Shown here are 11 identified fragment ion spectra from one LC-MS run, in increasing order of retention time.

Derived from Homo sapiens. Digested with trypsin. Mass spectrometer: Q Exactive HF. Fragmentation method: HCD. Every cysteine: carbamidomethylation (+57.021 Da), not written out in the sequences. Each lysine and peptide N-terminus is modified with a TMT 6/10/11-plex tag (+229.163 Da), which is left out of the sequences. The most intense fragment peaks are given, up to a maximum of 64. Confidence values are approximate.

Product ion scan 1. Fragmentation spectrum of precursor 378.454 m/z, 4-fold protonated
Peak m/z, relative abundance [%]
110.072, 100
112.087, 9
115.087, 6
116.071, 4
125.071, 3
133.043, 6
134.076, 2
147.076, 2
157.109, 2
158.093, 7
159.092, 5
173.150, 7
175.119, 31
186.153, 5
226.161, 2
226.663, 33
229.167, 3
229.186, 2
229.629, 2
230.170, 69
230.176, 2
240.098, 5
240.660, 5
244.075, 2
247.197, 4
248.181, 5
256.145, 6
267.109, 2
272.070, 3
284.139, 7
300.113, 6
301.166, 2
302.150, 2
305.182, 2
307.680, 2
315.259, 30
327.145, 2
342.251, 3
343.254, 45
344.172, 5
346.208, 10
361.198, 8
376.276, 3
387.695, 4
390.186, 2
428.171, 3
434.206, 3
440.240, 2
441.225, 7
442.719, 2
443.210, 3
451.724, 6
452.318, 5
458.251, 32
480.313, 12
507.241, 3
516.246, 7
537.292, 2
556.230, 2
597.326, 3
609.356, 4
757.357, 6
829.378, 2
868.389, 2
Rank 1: LHEQCRPWR, probability 99%
Mods: only the fixed ones
Intensity explained: 77%
Cleavages seen: 8 of 8
Protein's organism: Homo sapiens
Explained peaks: H immonium = 110.07 | R-NH3 immonium = 112.09 | C(cam) immonium = 133.04 | y1-H2O = 157.11 | y1-NH3 = 158.09 | W immonium = 159.09 | y1 = 175.12 | y3(2+) = 229.63 | cleaved tag = 230.17 | b2(2+) = 240.66 | internal-PW-CO = 256.15 | internal-HE = 267.11 | internal-PW = 284.14 | b3(2+) = 305.18 | y4(2+) = 307.68 | a1 = 315.26 | b1 = 343.25 | y2-NH3 = 344.17 | y2 = 361.20 | y5(2+) = 387.70 | y8(3+) = 390.19 | y3-H2O = 440.24 | y3-NH3 = 441.23 | y6-NH3(2+) = 443.21 | y6(2+) = 451.72 | a2 = 452.32 | y3 = 458.25 | b2 = 480.31 | y7-H2O(2+) = 507.24 | y7(2+) = 516.25 | y4-NH3 = 597.33 | b3 = 609.36 | y5-NH3 = 757.36

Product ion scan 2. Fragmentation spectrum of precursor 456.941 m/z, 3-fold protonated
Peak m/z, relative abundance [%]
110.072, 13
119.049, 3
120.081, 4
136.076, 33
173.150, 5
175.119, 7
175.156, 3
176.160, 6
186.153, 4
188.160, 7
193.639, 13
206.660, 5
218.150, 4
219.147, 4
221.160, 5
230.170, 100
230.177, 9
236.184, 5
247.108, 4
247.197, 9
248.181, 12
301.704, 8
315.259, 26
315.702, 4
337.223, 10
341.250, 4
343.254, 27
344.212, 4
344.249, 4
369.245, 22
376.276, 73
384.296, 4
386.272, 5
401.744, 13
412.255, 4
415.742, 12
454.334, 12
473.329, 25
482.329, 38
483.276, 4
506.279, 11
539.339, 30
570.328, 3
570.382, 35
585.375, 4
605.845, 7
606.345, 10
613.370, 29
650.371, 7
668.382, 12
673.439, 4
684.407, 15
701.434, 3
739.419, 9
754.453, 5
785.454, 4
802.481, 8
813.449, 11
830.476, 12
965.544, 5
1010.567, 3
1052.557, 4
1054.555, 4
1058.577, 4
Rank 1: RLMAEYK, probability 99%
Mods: only the fixed ones
Intensity explained: 53%
Cleavages seen: 5 of 6
Protein's organism: Homo sapiens
Explained peaks: Y immonium = 136.08 | b1(2+) = 193.64 | cleaved tag = 230.17 | b3(2+) = 315.70 | y1 = 376.28 | b1 = 386.27 | b5(2+) = 415.74 | b2-NH3 = 482.33 | y2 = 539.34 | b3-NH3 = 613.37 | y3-H2O = 650.37 | y3 = 668.38 | a4 = 673.44 | b4-NH3 = 684.41 | b4 = 701.43 | y4 = 739.42 | a5 = 802.48 | b5-NH3 = 813.45 | b5 = 830.48

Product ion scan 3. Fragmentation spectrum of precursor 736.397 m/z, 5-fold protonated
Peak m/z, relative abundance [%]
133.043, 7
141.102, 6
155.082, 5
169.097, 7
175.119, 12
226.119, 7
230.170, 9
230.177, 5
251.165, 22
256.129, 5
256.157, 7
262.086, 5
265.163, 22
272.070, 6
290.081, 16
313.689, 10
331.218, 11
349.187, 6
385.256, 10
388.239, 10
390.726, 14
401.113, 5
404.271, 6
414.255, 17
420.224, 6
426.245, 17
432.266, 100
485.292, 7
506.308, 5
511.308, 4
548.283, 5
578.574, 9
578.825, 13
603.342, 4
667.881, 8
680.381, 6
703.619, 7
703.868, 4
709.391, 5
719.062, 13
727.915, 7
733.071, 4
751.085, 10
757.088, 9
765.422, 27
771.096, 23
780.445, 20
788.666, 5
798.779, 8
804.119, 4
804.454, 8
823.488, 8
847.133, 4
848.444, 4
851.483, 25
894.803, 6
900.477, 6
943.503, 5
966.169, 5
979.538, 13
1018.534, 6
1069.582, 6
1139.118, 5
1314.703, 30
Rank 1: TTPPPGAQCEVPASPQRPSRPGALPEQTRPLR, probability 90%
Mods: only the fixed ones
Intensity explained: 48%
Cleavages seen: 12 of 31
Protein's organism: Homo sapiens
Explained peaks: C(cam) immonium = 133.04 | y1 = 175.12 | internal-PGA = 226.12 | cleaved tag = 230.17 | internal-PAS = 256.13 | b1 = 331.22 | internal-PPPG = 349.19 | y3 = 385.26 | a2 = 404.27 | b2-H2O = 414.26 | internal-PPPGA = 420.22 | b2 = 432.27 | b3-H2O = 511.31 | internal-PPPGAQ = 548.28 | y12(2+) = 667.88 | y21(3+) = 771.10 | b6 = 780.45 | y22(3+) = 804.12 | y22(3+) isotope = 804.45 | a7 = 823.49 | y23(3+) = 847.13 | b7 = 851.48 | b24(3+) = 894.80 | y24(3+) = 900.48 | b8 = 979.54

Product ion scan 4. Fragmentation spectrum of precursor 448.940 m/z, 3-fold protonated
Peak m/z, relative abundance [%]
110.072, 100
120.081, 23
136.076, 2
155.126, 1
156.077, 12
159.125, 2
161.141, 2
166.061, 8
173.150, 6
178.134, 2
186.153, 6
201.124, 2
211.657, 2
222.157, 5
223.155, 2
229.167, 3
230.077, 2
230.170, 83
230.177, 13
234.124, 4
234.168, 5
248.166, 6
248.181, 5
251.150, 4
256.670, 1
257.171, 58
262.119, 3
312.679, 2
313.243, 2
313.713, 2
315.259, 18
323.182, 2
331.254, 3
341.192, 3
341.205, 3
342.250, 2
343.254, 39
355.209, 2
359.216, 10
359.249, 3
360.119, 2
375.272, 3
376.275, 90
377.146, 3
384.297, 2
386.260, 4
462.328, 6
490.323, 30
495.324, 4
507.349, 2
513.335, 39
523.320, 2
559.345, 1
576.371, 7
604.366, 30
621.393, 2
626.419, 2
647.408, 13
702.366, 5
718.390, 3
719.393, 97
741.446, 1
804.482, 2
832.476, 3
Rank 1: LFNDIHK, probability 99%
Mods: only the fixed ones
Intensity explained: 82%
Cleavages seen: 6 of 6
Protein's organism: Homo sapiens
Explained peaks: H immonium = 110.07 | F immonium = 120.08 | internal-IH-CO = 223.16 | internal-ND = 230.08 | cleaved tag = 230.17 | internal-FN-CO = 234.12 | internal-IH = 251.15 | y2(2+) = 257.17 | internal-FN = 262.12 | y3(2+) = 313.71 | a1 = 315.26 | b1 = 343.25 | y1-NH3 = 359.25 | y1 = 376.28 | internal-FND = 377.15 | a2 = 462.33 | b2 = 490.32 | y2-H2O = 495.32 | y2 = 513.34 | a3 = 576.37 | b3 = 604.37 | y3 = 626.42 | b4-NH3 = 702.37 | b4 = 719.39 | y4 = 741.45 | a5 = 804.48 | b5 = 832.48

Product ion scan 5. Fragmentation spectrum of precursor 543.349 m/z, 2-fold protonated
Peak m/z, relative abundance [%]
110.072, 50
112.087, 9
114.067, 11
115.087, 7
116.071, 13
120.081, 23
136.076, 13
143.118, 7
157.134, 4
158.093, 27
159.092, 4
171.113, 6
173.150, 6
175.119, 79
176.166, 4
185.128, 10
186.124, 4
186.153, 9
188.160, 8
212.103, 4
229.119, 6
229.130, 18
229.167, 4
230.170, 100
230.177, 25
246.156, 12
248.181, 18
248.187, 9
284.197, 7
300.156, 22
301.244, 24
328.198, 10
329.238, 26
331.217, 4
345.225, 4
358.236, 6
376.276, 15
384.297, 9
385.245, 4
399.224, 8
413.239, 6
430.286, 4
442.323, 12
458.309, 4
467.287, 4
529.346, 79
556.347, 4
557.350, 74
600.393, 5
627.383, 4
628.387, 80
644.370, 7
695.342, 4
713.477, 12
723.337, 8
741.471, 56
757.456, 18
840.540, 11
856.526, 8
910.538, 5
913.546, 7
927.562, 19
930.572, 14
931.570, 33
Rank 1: VLDALVAR, probability 99%
Mods: only the fixed ones
Intensity explained: 67%
Cleavages seen: 7 of 7
Protein's organism: Homo sapiens
Explained peaks: R-NH3 immonium = 112.09 | internal-VA-CO = 143.12 | internal-AL-CO = 157.13 | y1-NH3 = 158.09 | internal-VA = 171.11 | y1 = 175.12 | internal-AL = 185.13 | internal-LD = 229.12 | y2-NH3 = 229.13 | cleaved tag = 230.17 | y2 = 246.16 | internal-ALV = 284.20 | internal-LDA = 300.16 | a1 = 301.24 | y3-NH3 = 328.20 | b1 = 329.24 | y3 = 345.23 | internal-DALV = 399.22 | internal-LDAL = 413.24 | b2 = 442.32 | y4 = 458.31 | y5 = 529.35 | b3 = 557.35 | a4 = 600.39 | b4 = 628.39 | y6 = 644.37 | a5 = 713.48 | b5 = 741.47 | y7 = 757.46 | b6 = 840.54

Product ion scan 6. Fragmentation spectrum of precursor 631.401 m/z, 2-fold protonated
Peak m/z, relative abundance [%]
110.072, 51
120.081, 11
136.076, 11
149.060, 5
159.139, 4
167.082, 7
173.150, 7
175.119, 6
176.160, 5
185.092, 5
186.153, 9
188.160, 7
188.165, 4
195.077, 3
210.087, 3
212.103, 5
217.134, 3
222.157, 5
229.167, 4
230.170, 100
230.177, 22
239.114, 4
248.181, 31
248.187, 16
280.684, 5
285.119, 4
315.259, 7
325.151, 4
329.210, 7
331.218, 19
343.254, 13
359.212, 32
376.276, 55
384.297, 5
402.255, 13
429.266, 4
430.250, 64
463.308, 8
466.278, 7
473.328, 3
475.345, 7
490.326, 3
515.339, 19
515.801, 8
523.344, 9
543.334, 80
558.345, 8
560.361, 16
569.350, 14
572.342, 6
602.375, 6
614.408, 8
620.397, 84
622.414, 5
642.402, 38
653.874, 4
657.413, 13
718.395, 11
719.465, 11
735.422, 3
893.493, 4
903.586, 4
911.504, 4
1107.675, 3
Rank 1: EALVPFK, probability 99%
Mods: only the fixed ones
Intensity explained: 58%
Cleavages seen: 6 of 6
Protein's organism: Homo sapiens
Explained peaks: F immonium = 120.08 | cleaved tag = 230.17 | a1 = 331.22 | b1 = 359.21 | y1 = 376.28 | a2 = 402.26 | b2 = 430.25 | a3 = 515.34 | y2 = 523.34 | b3 = 543.33 | a4 = 614.41 | y3 = 620.40 | b4 = 642.40 | y4 = 719.47 | y6 = 903.59

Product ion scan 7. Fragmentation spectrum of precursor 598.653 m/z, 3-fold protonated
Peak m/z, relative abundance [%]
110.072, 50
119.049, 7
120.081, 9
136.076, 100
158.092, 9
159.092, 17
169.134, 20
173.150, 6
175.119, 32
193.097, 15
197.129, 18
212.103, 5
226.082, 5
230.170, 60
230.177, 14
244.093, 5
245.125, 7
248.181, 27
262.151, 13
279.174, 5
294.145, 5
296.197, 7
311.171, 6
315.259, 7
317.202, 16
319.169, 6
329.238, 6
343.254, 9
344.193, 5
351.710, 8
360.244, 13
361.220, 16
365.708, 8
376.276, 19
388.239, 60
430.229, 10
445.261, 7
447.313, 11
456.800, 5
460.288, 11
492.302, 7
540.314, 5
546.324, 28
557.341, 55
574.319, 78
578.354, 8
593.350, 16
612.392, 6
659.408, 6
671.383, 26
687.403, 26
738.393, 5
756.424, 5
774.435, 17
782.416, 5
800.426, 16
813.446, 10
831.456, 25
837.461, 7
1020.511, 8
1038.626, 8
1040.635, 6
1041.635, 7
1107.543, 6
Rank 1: SAWLSGYENPVVSR, probability 99%
Mods: only the fixed ones
Intensity explained: 72%
Cleavages seen: 13 of 13
Protein's organism: Homo sapiens
Explained peaks: Y immonium = 136.08 | y1-NH3 = 158.09 | W immonium = 159.09 | internal-PV-CO = 169.13 | y1 = 175.12 | internal-PV = 197.13 | internal-NP = 212.10 | internal-EN-H2O = 226.08 | cleaved tag = 230.17 | internal-EN = 244.09 | y2-NH3 = 245.13 | y2 = 262.15 | y5(2+) = 279.17 | internal-PVV = 296.20 | internal-NPV = 311.17 | b1 = 317.20 | y3-NH3 = 344.19 | a2 = 360.24 | y3 = 361.22 | b2 = 388.24 | y4 = 460.29 | y5-NH3 = 540.31 | a3 = 546.32 | y5 = 557.34 | b3 = 574.32 | a4 = 659.41 | y6 = 671.38 | b4 = 687.40 | b5-H2O = 756.42 | b5 = 774.44 | y7-H2O = 782.42 | y7 = 800.43 | b6-H2O = 813.45 | b6 = 831.46 | y9 = 1020.51 | y10 = 1107.54

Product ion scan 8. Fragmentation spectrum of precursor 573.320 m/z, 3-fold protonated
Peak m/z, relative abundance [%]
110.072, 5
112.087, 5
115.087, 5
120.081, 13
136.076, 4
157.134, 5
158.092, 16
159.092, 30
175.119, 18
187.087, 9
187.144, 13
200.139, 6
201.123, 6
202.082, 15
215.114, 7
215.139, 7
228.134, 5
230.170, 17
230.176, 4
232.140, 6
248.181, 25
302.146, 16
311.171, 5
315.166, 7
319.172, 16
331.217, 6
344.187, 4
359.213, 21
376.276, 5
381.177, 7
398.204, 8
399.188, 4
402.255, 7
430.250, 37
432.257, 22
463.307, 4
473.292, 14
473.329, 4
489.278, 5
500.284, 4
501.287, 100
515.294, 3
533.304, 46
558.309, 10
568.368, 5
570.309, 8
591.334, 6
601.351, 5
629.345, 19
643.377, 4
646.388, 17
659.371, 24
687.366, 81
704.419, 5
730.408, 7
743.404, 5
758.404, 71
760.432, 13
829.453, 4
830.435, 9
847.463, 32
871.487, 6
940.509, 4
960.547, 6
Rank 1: EAAWAISNLTISGR, probability 99%
Mods: only the fixed ones
Intensity explained: 80%
Cleavages seen: 13 of 13
Explained peaks: R-NH3 immonium = 112.09 | y1-NH3 = 158.09 | W immonium = 159.09 | y1 = 175.12 | internal-LT-CO = 187.14 | internal-NL-CO = 200.14 | internal-IS = 201.12 | internal-SN = 202.08 | y2-NH3 = 215.11 | internal-LT = 215.14 | internal-NL = 228.13 | cleaved tag = 230.17 | y2 = 232.14 | y3-NH3 = 302.15 | internal-ISN = 315.17 | y3 = 319.17 | a1 = 331.22 | b1 = 359.21 | a2 = 402.26 | b2 = 430.25 | y4 = 432.26 | a3 = 473.29 | b3 = 501.29 | y5-H2O = 515.29 | y5 = 533.30 | y6 = 646.39 | a4 = 659.37 | b4 = 687.37 | a5 = 730.41 | y7-NH3 = 743.40 | b5 = 758.40 | y7 = 760.43 | y8-H2O = 829.45 | y8-NH3 = 830.44 | y8 = 847.46 | b6 = 871.49 | b7-H2O = 940.51 | y9 = 960.55

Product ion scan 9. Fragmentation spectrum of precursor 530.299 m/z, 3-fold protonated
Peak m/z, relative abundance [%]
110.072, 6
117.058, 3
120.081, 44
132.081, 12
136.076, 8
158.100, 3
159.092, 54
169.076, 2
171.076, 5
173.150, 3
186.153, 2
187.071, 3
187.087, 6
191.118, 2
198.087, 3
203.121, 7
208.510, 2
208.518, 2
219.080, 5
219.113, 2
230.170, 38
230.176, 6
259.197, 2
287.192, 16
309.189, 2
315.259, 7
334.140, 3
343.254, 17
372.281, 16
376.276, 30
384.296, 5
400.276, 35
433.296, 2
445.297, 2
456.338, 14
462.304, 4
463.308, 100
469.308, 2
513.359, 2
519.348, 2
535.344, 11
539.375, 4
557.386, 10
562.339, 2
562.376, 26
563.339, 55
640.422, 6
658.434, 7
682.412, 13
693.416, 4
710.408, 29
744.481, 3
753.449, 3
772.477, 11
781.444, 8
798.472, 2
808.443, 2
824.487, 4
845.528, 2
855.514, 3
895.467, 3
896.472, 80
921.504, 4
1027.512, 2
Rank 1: GIYFADMVSK, probability 99%
Mods: only the fixed ones
Intensity explained: 69%
Cleavages seen: 9 of 9
Protein's organism: Homo sapiens
Explained peaks: F immonium = 120.08 | Y immonium = 136.08 | internal-AD = 187.07 | internal-FA-CO = 191.12 | internal-FA = 219.11 | cleaved tag = 230.17 | a1 = 259.20 | b1 = 287.19 | internal-FAD = 334.14 | a2 = 372.28 | y1 = 376.28 | b2 = 400.28 | y2-H2O = 445.30 | y2 = 463.31 | a3 = 535.34 | y3 = 562.38 | b3 = 563.34 | a4 = 682.41 | y4 = 693.42 | b4 = 710.41 | a5 = 753.45 | b5 = 781.44 | y5 = 808.44 | b6 = 896.47 | b7 = 1027.51

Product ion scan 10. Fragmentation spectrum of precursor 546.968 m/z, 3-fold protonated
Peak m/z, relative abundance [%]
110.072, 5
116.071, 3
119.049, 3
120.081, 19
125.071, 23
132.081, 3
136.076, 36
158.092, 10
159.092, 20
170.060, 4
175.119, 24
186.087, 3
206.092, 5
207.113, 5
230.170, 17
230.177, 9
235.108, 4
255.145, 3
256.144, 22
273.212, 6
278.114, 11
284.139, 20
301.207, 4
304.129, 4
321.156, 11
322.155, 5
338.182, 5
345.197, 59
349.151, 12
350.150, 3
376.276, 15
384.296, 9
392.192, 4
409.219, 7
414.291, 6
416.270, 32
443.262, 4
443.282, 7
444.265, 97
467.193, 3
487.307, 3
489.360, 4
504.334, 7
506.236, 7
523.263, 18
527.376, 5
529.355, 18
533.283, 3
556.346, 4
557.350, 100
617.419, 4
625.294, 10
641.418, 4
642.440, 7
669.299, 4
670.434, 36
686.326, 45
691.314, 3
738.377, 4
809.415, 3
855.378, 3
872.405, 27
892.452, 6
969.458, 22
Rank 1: DVLLPWYNAYR, probability 99%
Mods: only the fixed ones
Intensity explained: 78%
Cleavages seen: 10 of 10
Protein's organism: Homo sapiens
Explained peaks: Y immonium = 136.08 | y1-NH3 = 158.09 | W immonium = 159.09 | y1 = 175.12 | internal-NA = 186.09 | internal-AY-CO = 207.11 | cleaved tag = 230.17 | internal-AY = 235.11 | internal-PW-CO = 256.14 | internal-YN = 278.11 | internal-PW = 284.14 | y2-NH3 = 321.16 | internal-WY-CO = 322.16 | y2 = 338.18 | b1 = 345.20 | internal-YNA = 349.15 | internal-WY = 350.15 | y3-NH3 = 392.19 | y3 = 409.22 | a2 = 416.27 | b2 = 444.27 | y4-NH3 = 506.24 | y4 = 523.26 | a3 = 529.36 | b3 = 557.35 | a4 = 642.44 | y5-NH3 = 669.30 | b4 = 670.43 | y5 = 686.33 | y6-NH3 = 855.38 | y6 = 872.41 | y7 = 969.46

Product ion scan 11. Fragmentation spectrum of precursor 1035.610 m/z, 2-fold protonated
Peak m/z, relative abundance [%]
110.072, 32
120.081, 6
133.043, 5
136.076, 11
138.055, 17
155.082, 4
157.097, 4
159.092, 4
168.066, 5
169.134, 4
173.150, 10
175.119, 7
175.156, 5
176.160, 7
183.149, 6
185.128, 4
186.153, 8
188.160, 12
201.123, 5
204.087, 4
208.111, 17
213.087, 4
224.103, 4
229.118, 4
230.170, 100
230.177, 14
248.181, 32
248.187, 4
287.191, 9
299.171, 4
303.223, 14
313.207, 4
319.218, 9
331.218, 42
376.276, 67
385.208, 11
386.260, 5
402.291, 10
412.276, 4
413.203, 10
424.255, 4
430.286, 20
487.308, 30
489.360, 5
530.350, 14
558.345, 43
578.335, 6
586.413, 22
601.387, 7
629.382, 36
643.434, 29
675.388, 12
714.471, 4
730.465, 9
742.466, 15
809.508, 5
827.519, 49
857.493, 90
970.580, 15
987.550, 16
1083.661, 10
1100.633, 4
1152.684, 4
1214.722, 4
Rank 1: TVGAALDILCPSGPIK, probability 99%
Mods: only the fixed ones
Intensity explained: 70%
Cleavages seen: 15 of 15
Protein's organism: Homo sapiens
Explained peaks: C(cam) immonium = 133.04 | internal-GP = 155.08 | internal-VG = 157.10 | internal-AL = 185.13 | internal-LD-CO = 201.12 | internal-LD = 229.12 | cleaved tag = 230.17 | internal-VGAA = 299.17 | a1 = 303.22 | b1 = 331.22 | y1 = 376.28 | a2 = 402.29 | b2-H2O = 412.28 | b2 = 430.29 | b3 = 487.31 | y2 = 489.36 | a4 = 530.35 | b4 = 558.35 | y3 = 586.41 | a5 = 601.39 | b5 = 629.38 | y4 = 643.43 | a6 = 714.47 | y5 = 730.47 | b6 = 742.47 | y6-H2O = 809.51 | y6 = 827.52 | b7 = 857.49 | b8 = 970.58 | y7 = 987.55 | b9 = 1083.66 | y8 = 1100.63